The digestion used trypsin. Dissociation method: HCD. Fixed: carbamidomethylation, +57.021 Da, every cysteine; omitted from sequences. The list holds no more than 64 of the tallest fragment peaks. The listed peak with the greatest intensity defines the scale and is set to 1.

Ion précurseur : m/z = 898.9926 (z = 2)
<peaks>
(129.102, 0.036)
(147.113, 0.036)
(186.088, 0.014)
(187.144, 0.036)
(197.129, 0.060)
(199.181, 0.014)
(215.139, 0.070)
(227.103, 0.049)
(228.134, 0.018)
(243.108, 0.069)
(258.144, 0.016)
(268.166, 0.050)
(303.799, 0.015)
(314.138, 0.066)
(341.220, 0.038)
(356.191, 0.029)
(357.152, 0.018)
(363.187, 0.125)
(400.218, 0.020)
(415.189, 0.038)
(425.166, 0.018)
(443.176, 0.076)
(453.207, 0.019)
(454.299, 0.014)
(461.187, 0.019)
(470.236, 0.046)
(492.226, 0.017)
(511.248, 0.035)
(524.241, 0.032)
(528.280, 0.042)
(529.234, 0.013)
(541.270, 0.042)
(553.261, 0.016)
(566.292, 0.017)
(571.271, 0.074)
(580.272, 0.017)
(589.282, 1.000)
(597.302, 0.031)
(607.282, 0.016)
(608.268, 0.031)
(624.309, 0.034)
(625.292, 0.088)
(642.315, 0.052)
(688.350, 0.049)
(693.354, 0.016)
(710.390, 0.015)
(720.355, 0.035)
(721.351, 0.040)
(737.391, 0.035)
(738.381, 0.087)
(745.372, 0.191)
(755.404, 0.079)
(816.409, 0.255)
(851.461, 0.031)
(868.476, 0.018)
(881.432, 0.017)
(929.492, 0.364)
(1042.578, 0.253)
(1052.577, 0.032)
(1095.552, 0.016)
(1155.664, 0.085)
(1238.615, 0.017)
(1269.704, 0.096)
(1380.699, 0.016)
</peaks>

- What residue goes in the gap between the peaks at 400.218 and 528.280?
  Gap: 128.062 | Match: glutamine (Q) | Residue mass: 128.059

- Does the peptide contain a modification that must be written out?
  No reportable modification.

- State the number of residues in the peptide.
  The peptide is 17 residues long.

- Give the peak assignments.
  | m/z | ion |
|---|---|
| 589.28 | y5 |
| 929.49 | y9 |
| 816.41 | y8 |
| 1042.58 | y10 |
| 745.37 | y7 |
| 363.19 | y3 |
| 1269.70 | y12 |
| 625.29 | b6-NH3 |
| 738.38 | b7-NH3 |
| 1155.66 | y11 |
| 755.40 | b7 |
| 443.18 | internal-PESE |
| 571.27 | y5-H2O |
| 215.14 | b2 |
| 243.11 | internal-NQ |
| 197.13 | b2-H2O |
| 642.32 | b6 |
| 268.17 | b3-H2O |
| 227.10 | internal-PE |
| 688.35 | y6 |
| 470.24 | internal-NQNL |
| 528.28 | b5 |
| 341.22 | internal-NLI |
| 147.11 | y1 |
| 187.14 | a2 |
| 129.10 | y1-H2O |
| 511.25 | b5-NH3 |
| 737.39 | b7-H2O |
| 624.31 | b6-H2O |
| 851.46 | b8-NH3 |
| 356.19 | internal-QNL |
| 400.22 | b4 |
| 228.13 | internal-NL |
| 357.15 | internal-NQN |
| 492.23 | y4 |
| 258.14 | y2-H2O |
| 186.09 | internal-AN |
| 454.30 | internal-NLII |

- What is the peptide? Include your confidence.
  1) ITANQNLIIAGVPESEK (confidence 99%)

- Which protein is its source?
  Sulfite reductase [NADPH] hemoprotein beta-component (cysI, Q8X7U2), residues 392 to 408.

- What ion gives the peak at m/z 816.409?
  The m/z 816.409 peak is y8, meaning the last 8 residues (AGVPESEK), charge 1+.

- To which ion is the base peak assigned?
  The signal at m/z 589.282 corresponds to y5, namely the last 5 residues (PESEK), charge 1+.

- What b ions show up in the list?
  b2, b4, b5, b6 and b7.